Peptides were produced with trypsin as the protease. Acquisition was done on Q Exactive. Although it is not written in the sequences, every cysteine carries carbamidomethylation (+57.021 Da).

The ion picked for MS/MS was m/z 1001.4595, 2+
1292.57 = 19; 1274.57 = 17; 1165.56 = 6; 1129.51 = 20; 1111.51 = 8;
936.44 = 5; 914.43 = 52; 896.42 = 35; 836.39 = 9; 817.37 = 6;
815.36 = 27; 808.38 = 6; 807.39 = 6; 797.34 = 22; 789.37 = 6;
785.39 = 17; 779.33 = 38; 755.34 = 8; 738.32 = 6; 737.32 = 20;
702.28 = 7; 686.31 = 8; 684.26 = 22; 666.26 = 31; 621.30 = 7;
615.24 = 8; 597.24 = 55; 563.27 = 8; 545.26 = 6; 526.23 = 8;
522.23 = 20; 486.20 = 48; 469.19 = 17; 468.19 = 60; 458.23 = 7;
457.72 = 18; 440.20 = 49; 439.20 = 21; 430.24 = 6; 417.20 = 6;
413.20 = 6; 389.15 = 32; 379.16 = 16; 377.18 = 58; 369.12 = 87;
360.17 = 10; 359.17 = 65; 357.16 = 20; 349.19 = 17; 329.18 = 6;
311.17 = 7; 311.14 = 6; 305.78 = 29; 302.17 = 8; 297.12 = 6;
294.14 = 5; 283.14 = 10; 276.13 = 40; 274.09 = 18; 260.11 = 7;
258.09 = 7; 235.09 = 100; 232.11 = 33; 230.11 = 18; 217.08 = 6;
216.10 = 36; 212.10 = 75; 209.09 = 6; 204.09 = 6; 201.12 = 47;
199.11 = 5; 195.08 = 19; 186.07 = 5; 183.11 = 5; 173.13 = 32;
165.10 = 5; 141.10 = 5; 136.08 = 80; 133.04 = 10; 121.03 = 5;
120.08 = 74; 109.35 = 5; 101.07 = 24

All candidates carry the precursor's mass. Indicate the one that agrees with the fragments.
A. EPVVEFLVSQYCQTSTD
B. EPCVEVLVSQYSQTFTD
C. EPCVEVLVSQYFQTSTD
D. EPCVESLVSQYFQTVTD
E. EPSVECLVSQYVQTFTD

D, EPCVESLVSQYFQTVTD.

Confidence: 0.99
Ion assignments: 101.07 Q immonium | 120.08 F immonium | 133.04 C(cam) immonium | 136.08 Y immonium | 173.13 internal SL-CO | 183.11 internal SL-H2O | 199.11 a(2) | 201.12 internal SL | 209.09 b(2)-H2O | 212.10 internal QT-H2O | 216.10 internal SQ | 217.08 y(2)-H2O | 230.11 internal QT | 232.11 internal CV-CO | 235.09 y(2) | 258.09 internal PC | 260.11 internal CV | 276.13 internal FQ | 283.14 internal YF-CO | 302.17 internal TVT | 311.14 internal YF | 357.16 internal PCV | 359.17 internal FQT-H2O | 369.12 b(3)-H2O | 377.18 internal FQT | 379.16 internal SQY | 389.15 internal CVE | 417.20 y(4)-H2O | 439.20 internal QYF | 468.19 b(4)-H2O | 486.20 b(4) | 545.26 y(5)-H2O | 563.27 y(5) | 597.24 b(5)-H2O | 615.24 b(5) | 684.26 b(6)-H2O | 686.31 internal PCVESL | 702.28 b(6) | 797.34 b(7)-H2O | 815.36 b(7) | 896.42 b(8)-H2O | 914.43 b(8) | 1111.51 b(10)-H2O | 1129.51 b(10) | 1274.57 b(11)-H2O | 1292.57 b(11)